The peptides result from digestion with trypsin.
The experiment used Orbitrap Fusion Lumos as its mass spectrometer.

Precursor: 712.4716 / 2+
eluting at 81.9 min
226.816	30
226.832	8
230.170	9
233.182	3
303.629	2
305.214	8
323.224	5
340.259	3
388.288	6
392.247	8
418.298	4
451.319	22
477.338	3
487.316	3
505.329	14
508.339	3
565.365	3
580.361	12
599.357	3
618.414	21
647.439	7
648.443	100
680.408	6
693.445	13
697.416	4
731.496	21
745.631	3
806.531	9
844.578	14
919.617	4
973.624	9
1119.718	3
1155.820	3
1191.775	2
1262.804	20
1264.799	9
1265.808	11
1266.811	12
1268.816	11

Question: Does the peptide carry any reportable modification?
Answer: Modified: yes (a TMTpro tag on the N-terminus, deamidation on Q6 and a TMTpro tag on K7).

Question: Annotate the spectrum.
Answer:
305.214 → intact tag
340.259 → int. LLL
392.247 → b1
451.319 → y1
477.338 → a2
487.316 → b2-18
505.329 → b2
508.339 → y6-17^2+
580.361 → y2
618.414 → b3
693.445 → y3
731.496 → b4
806.531 → y4
844.578 → b5
919.617 → y5
973.624 → b6

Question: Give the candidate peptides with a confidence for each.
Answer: {"(+304.21)-SLLLLQ(+0.98)K(+304.21)": 0.99}